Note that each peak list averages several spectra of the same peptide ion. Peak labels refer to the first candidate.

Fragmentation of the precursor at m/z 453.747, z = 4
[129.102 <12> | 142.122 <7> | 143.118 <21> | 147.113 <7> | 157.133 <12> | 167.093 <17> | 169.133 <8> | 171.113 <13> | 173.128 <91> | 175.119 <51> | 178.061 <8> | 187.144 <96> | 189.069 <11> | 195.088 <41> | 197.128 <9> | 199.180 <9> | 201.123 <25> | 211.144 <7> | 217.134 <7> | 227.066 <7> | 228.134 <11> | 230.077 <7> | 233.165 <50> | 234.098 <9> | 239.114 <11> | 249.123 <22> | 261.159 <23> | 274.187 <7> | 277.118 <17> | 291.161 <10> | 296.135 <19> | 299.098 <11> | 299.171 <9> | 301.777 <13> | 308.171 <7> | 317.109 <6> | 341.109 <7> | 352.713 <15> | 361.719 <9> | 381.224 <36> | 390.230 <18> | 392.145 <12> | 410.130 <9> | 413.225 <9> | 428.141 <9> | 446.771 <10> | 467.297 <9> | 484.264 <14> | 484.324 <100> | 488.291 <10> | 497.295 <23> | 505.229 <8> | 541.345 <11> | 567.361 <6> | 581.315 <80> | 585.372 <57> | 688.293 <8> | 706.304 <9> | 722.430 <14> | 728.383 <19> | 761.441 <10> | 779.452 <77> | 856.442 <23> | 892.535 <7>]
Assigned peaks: [(143.118, "internal-IG-28"), (167.093, "internal-GH-28"), (171.113, "internal-IG"), (173.128, "internal-SL-28"), (175.119, "y1"), (195.088, "internal-GH"), (201.123, "internal-SL"), (211.144, "internal-PL"), (230.077, "internal-DN"), (233.165, "a2"), (239.114, "internal-HT"), (249.123, "internal-FE-28"), (261.159, "b2"), (274.187, "y2"), (277.118, "internal-FE"), (296.135, "internal-GHT"), (299.098, "internal-DNS-18"), (308.171, "internal-IGH"), (317.109, "internal-DNS"), (352.713, "y6-18^2"), (361.719, "y6^2"), (381.224, "y7-18^2"), (390.230, "y7^2"), (392.145, "internal-FED"), (446.771, "y8^2"), (467.297, "y4-17"), (484.324, "y4"), (488.291, "y9-18^2"), (497.295, "y9^2"), (505.229, "b4"), (567.361, "y5-18"), (585.372, "y5"), (688.293, "b6-18"), (706.304, "b6"), (722.430, "y6"), (761.441, "y7-18"), (779.452, "y7"), (892.535, "y8")]
Sequences that fit: {"IFEDNSLTIGHTPLVR": "99%"}
Calculated monoisotopic mass: 1810.9577 Da; Taxon: Escherichia coli; Order taken from the database: I1-F2, E3-D4, N5-S6, P13-L14

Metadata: The analysed material came from Escherichia coli. Spectra were acquired by HCD fragmentation.